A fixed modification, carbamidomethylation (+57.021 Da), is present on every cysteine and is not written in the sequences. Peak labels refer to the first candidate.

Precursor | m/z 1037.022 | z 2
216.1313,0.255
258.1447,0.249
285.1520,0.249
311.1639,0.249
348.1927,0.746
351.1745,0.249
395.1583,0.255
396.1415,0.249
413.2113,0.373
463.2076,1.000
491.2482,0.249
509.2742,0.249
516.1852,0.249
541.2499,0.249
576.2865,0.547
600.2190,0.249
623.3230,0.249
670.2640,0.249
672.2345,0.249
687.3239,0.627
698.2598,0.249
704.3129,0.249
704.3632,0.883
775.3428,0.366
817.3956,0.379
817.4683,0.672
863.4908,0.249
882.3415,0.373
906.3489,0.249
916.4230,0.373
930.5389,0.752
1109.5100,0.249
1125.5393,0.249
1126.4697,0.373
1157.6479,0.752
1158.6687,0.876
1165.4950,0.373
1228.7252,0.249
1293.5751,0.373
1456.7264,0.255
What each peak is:
  348.19 y3
  463.21 y4
  704.36 y6
  930.54 y8
  1157.65 y10
  285.15 b3
  216.13 y2-H2O
  687.32 y6-NH3
Candidate sequences:
  INGATCNNANILLQIDNSK: 90%
Modifications: only the fixed ones
Explained intensity: 34%

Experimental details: In terms of species, the sample is from Oncorhynchus mykiss. Conditions of this sample: material: posterior intestinal mucosa; treatment: mock exposure (sterile tryptic soya broth); time: 3 days post exposure; extract: FASP tryptic digest. Digested with trypsin. Instrument | TripleTOF 5600.